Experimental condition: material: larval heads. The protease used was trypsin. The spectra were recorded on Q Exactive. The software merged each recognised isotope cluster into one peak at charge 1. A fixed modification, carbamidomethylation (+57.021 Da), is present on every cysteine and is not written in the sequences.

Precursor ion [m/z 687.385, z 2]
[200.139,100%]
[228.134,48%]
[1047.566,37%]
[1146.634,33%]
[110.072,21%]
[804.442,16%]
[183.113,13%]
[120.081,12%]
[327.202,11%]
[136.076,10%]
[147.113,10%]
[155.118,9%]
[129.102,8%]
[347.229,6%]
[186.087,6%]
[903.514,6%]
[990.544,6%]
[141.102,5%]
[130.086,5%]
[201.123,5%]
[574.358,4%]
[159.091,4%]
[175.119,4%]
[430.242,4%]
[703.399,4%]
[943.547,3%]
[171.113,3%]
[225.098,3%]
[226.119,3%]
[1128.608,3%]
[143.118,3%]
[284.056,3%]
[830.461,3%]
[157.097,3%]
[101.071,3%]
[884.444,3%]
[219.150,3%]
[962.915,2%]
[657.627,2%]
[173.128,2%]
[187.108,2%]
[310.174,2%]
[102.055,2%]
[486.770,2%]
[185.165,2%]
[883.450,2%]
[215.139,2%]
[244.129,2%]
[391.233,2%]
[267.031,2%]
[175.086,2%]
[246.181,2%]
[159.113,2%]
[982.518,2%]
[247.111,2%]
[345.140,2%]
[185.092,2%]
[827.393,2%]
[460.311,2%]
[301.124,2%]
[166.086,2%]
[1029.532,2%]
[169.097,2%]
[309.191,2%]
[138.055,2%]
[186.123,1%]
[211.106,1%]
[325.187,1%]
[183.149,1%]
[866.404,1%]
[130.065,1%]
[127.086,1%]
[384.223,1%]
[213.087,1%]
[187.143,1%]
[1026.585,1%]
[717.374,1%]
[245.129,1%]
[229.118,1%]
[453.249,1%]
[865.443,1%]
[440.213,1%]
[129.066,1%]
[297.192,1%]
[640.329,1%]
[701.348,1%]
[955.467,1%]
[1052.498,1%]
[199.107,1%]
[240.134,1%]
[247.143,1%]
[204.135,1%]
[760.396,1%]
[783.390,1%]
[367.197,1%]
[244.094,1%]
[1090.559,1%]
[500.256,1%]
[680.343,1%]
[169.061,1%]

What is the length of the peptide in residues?
Peptide length = 13 residues.

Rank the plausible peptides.
1) NIVGSVTENITVK (99%)

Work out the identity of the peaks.
102.055 = imm. E, 129.102 = y1-H2O, 130.086 = y1-NH3, 147.113 = y1, 157.097 = int VG, 159.113 = int SV-CO, 169.097 = int SV-H2O, 173.128 = int VT-CO, 183.113 = int VT-H2O, 187.108 = int SV, 187.143 = int IT-CO, 200.139 = a2, 201.123 = int VT, 211.106 = b2-NH3, 215.139 = int IT, 226.119 = int VGS-H2O, 228.134 = b2, 244.094 = int EN, 244.129 = int VGS, 246.181 = y2, 309.191 = b3-H2O, 310.174 = b3-NH3, 327.202 = b3, 345.140 = int TEN, 347.229 = y3, 367.197 = b4-NH3, 384.223 = b4, 453.249 = b5-H2O, 460.311 = y4, 486.770 = y9-H2O++, 574.358 = y5, 703.399 = y6, 783.390 = b8-NH3, 804.442 = y7, 903.514 = y8, 990.544 = y9, 1047.566 = y10, 1146.634 = y11

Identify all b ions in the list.
b2, b3 and b4.

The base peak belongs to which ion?
m/z 200.139 is a2: the first 2 residues (NI), charge 1+, minus CO.

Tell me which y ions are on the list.
y1, y2, y3, y4, y5, y6, y7, y8, y9, y10 and y11.